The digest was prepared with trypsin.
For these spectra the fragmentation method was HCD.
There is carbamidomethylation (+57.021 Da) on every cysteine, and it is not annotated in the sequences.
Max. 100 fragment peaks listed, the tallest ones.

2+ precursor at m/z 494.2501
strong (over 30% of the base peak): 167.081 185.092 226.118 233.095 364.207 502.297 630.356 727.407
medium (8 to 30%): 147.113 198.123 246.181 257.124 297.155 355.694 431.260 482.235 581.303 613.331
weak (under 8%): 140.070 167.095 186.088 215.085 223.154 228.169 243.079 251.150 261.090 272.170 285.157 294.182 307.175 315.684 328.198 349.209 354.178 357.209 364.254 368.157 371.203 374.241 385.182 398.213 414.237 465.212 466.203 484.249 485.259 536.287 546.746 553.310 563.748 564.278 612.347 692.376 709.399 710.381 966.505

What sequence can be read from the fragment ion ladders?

For precursor m/z 494.2501 and charge 2+: neutral mass 986.486 Da.

y series, C-terminal end first, starting from the mass of water plus a proton (19.018):
y1 147.113: +128.095 = K
y2 246.181: +99.068 = V
y3 374.241: +128.060 = Q
y4 431.260: +57.019 = G
y5 502.297: +71.037 = A
y6 630.356: +128.059 = Q
y7 727.407: +97.051 = P
Going from the last y ion to the whole peptide (MH+): 260.09 = a gap, perhaps E + M

So far the sequence reads (260.09 Da)PQAGQVK, with masses in place of the unread parts.

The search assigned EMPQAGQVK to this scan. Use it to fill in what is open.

EM accounts for the 260.09 gap (calc. 260.083).
The whole peptide comes to 986.486 Da, against 986.486 measured.

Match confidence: 0.99
Fragment annotation: 147.11 y1, 186.09 int(GQ), 198.12 int(PQ-28), 226.12 int(PQ), 228.17 y2-18, 233.10 a2, 243.08 b2-18, 246.18 y2, 257.12 int(QAG), 261.09 b2, 285.16 int(GQV), 297.16 int(PQA), 315.68 y6(2+), 354.18 int(PQAG), 355.69 y7-17(2+), 357.21 y3-17, 364.21 y7(2+), 374.24 y3, 385.18 int(QAGQ), 414.24 y4-17, 431.26 y4, 482.24 int(PQAGQ), 502.30 y5, 581.30 int(PQAGQV), 613.33 y6-17, 630.36 y6, 710.38 y7-17, 727.41 y7